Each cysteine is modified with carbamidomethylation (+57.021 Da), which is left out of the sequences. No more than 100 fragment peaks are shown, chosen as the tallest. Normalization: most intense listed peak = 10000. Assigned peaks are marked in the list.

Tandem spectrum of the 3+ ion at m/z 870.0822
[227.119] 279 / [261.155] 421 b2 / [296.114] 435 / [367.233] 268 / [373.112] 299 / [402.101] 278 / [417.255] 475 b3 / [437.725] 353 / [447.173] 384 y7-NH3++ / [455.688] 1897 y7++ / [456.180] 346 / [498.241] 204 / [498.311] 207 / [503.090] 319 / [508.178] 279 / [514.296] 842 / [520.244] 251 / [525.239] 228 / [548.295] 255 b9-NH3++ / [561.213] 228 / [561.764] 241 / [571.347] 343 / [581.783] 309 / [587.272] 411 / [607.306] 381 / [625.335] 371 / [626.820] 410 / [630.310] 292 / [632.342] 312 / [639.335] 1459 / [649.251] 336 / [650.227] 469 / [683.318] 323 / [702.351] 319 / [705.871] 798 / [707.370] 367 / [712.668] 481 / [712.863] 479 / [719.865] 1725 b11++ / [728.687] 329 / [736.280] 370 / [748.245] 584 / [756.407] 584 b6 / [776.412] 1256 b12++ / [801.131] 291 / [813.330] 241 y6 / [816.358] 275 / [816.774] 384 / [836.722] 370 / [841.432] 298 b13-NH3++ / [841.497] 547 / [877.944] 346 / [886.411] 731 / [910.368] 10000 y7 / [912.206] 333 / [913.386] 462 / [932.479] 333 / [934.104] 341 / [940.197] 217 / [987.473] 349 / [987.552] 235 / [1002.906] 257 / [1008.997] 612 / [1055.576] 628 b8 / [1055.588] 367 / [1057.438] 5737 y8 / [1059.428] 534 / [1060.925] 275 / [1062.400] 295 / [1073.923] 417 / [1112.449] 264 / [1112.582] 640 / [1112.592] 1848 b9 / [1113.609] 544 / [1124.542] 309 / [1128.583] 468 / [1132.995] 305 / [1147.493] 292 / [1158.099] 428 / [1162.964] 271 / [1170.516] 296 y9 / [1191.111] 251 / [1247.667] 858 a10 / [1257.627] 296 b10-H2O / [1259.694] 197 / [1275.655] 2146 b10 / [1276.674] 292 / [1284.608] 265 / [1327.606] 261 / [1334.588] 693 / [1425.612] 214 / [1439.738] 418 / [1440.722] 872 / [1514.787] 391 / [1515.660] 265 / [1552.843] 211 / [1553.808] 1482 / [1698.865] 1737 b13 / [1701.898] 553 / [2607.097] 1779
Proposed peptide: FLRPNQLWGYYLFPDCYNNK
Est. probability: 99%
Elemental formula: C124H170N30O31S
Cleavages seen: 10 of 19
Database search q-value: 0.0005
Source protein: Hyaluronidase PH-20 (Spam1, P48794)
Protein's organism: Mus musculus
Order taken from the database: F1-L2, P4-Q6, L7-W8, D15-K20

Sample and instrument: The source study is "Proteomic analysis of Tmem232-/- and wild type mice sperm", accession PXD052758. Sample species: Mus musculus. Recorded for this sample: material: sperm from caudal epididymis; time: 8 weeks old; multiplexed genotypes: Tmem232 knockout and wild type. The peptides come from proteins digested with trypsin. The experiment used timsTOF Pro as its mass spectrometer. Processing: isotope clusters collapsed and converted to charge 1; other peaks left as measured.